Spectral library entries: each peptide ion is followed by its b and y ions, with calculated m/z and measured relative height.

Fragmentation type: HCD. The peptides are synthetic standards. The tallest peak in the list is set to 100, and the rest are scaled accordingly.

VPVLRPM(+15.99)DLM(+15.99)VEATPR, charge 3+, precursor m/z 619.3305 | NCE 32
175.119,6 "y1"
197.128,80 "b2"
272.172,16 "y2"
296.197,9 "b3"
336.687,5 "y6^2"
373.219,14 "y3"
409.281,2 "b4"
410.205,7 "y7^2"
444.257,73 "y4"
462.752,7 "b8^2"
466.747,2 "y8^2"
519.294,11 "b9^2"
573.299,100 "y5"
592.812,15 "b10^2"
642.346,1 "b11^2"
646.305,8 "y11^2"
672.367,98 "y6"
724.355,15 "y12^2"
742.386,4 "b13^2"
780.897,87 "y13^2"
819.403,25 "y7"
830.431,77 "y14^2"
878.958,58 "y15^2"
924.497,8 "b8"
932.487,7 "y8"
1037.581,4 "b9"
1184.617,4 "b10"
1291.602,2 "y11"

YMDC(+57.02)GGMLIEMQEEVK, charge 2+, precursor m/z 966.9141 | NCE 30
147.113,8 "y1"
295.111,30 "b2"
375.224,7 "y3"
410.138,35 "b3"
504.266,21 "y4"
632.325,19 "y5"
684.212,9 "b6"
763.365,39 "y6"
815.252,9 "b7"
892.408,100 "y7"
928.336,8 "b8"
1005.492,77 "y8"
1118.576,75 "y9"
1249.617,9 "y10"
1306.638,28 "y11"
1363.660,40 "y12"
1523.690,10 "y13"
1638.717,24 "y14"

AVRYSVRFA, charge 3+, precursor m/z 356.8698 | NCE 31
164.111,1 "b3^2"
171.113,4 "b2"
237.123,5 "y2"
327.214,7 "b3"
393.224,16 "y3"
416.743,4 "b7^2"
449.748,67 "y7^2"
490.277,6 "b4"
492.293,15 "y4"
499.283,100 "y8^2"
577.309,5 "b5"
579.325,12 "y5"
742.388,12 "y6"

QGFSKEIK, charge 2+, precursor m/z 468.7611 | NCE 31
147.113,100 "y1"
186.087,10 "b2"
260.197,86 "y2"
302.687,5 "y5^2"
333.156,4 "b3"
376.221,9 "y6^2"
389.239,18 "y3"
404.732,16 "y7^2"
517.334,25 "y4"
548.283,4 "b5"
604.366,40 "y5"
677.325,4 "b6"
751.435,23 "y6"
790.409,14 "b7"
808.456,28 "y7"

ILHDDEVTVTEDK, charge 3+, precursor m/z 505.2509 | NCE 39
147.113,59 "y1"
227.175,3 "b2"
240.134,6 "b4^2"
262.140,100 "y2"
297.648,3 "b5^2"
362.169,3 "b6^2"
364.234,28 "b3"
391.182,22 "y3"
479.261,8 "b4"
492.230,91 "y4"
591.298,32 "y5"
594.288,25 "b5"
692.346,31 "y6"
723.331,46 "b6"
791.415,2 "y7"
822.399,7 "b7"

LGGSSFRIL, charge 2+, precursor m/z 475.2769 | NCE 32
132.102,8 "y1"
171.113,15 "b2"
228.134,5 "b3"
245.186,1 "y2"
353.188,1 "b7^2"
401.287,4 "y3"
548.355,8 "y4"
635.388,17 "y5"
705.368,7 "b7"
722.420,9 "y6"
779.441,39 "y7"
818.452,8 "b8"
836.462,100 "y8"

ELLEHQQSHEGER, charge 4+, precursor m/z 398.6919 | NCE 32
175.119,26 "y1"
243.134,11 "b2"
304.162,4 "y2"
314.146,26 "y5^2"
357.662,17 "y6^2"
361.183,67 "y3"
369.836,100 "y9^3"
412.850,18 "y10^3"
421.691,7 "y7^2"
450.545,36 "y11^3"
485.720,15 "y8^2"
490.226,88 "y4"
554.250,52 "y9^2"
618.771,10 "y10^2"
627.284,22 "y5"
675.313,2 "y11^2"
714.317,27 "y6"
842.375,19 "y7"
970.434,15 "y8"

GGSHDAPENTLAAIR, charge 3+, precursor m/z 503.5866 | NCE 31
175.119,11 "y1"
272.184,2 "y5^2"
288.203,5 "y2"
311.633,10 "b7^2"
339.141,3 "b4"
359.240,24 "y3"
376.154,3 "b8^2"
430.277,100 "y4"
433.175,5 "b9^2"
454.168,9 "b5"
483.699,9 "b10^2"
525.205,37 "b6"
543.361,35 "y5"
622.258,2 "b7"
644.409,12 "y6"
751.301,15 "b8"
758.452,7 "y7"
865.344,9 "b9"
966.391,5 "b10"

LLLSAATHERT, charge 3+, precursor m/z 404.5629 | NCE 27
227.175,36 "b2"
271.638,6 "y4^2"
276.167,5 "y2"
322.162,9 "y5^2"
357.680,14 "y6^2"
393.199,32 "y7^2"
405.209,12 "y3"
436.715,83 "y8^2"
493.257,100 "y9^2"
542.268,19 "y4"
549.799,19 "y10^2"
643.316,22 "y5"
714.353,18 "y6"
785.390,17 "y7"
872.422,24 "y8"

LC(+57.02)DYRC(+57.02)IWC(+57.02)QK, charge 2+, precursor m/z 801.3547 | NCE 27
147.113,21 "y1"
274.122,12 "b2"
275.171,25 "y2"
389.149,8 "b3"
435.202,53 "y3"
491.218,2 "b7^2"
552.212,2 "b4"
584.257,10 "b8^2"
607.284,100 "y8^2"
621.281,42 "y4"
664.273,12 "b9^2"
664.797,21 "y9^2"
708.313,9 "b5"
728.302,10 "b10^2"
734.365,3 "y5"
744.813,26 "y10^2"
868.344,11 "b6"
894.396,7 "y6"
981.428,60 "b7"
1050.497,4 "y7"
1167.507,72 "b8"
1213.561,9 "y8"
1327.538,30 "b9"
1455.597,22 "b10"

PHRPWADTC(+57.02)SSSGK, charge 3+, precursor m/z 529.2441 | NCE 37
147.113,48 "y1"
196.114,6 "b3^2"
204.134,60 "y2"
235.119,51 "b2"
291.166,56 "y3"
337.680,11 "b5^2"
373.198,13 "b6^2"
378.198,29 "y4"
391.220,25 "b3"
430.712,39 "b7^2"
465.230,53 "y5"
481.236,16 "b8^2"
561.251,12 "b9^2"
598.256,5 "y11^2"
604.767,7 "b10^2"
625.261,44 "y6"
674.352,7 "b5"
676.307,36 "y12^2"
726.309,36 "y7"
744.836,100 "y13^2"
841.336,29 "y8"
860.416,30 "b7"
912.373,23 "y9"
961.464,8 "b8"
1195.505,22 "y11"